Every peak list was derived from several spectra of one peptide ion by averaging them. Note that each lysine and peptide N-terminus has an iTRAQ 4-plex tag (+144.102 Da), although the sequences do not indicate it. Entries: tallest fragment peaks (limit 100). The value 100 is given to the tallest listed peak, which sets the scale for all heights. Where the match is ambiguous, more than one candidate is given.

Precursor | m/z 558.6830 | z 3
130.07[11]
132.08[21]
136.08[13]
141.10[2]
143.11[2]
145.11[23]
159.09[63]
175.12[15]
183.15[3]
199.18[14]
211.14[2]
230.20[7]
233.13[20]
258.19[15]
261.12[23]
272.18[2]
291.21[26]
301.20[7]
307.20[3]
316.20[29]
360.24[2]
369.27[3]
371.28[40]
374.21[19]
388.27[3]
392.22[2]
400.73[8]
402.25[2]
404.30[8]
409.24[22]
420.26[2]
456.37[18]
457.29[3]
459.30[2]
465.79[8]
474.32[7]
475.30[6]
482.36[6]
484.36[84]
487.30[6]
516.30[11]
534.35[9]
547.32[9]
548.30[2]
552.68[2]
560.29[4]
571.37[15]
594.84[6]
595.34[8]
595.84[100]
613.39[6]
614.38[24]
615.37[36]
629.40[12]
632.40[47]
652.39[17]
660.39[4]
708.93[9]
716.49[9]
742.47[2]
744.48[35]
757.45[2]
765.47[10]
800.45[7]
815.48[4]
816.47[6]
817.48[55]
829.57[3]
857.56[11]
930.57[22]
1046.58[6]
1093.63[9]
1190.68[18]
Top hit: ILLPYLWPSKR 0.99
PTMs: only the fixed ones
Formula: C77[13C]6H132N18[15N]2O16
Theoretical neutral mass: 1673.0272 Da
Share of listed intensity explained: 72%
Bond coverage: 9 of 10
Order taken from the database: S9-K10
Peak assignments:
136.08 → Y immonium
145.11 → intact tag
159.09 → W immonium
175.12 → y_1
183.15 → internal LP-28
211.14 → internal LP
230.20 → a_1
233.13 → internal PY-28
258.19 → b_1
261.12 → internal PY
307.20 → y_4-18^2
316.20 → y_4^2
360.24 → internal SK
371.28 → b_2
374.21 → internal LPY
400.73 → y_5-17^2
409.24 → y_5^2
456.37 → a_3
457.29 → internal PSK
465.79 → y_6^2
484.36 → b_3
487.30 → internal LLPY
534.35 → y_3
547.32 → y_7^2
552.68 → precursor-18^3
560.29 → internal PYLW
595.84 → y_8^2
613.39 → y_4-18
614.38 → y_4-17
652.39 → y_9^2
708.93 → y_10^2
716.49 → a_5
744.48 → b_5
800.45 → y_5-17
817.48 → y_5
829.57 → a_6
857.56 → b_6
930.57 → y_6
1093.63 → y_7
1190.68 → y_8

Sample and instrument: The specimen is from Plasmodium falciparum. Fragmented using HCD.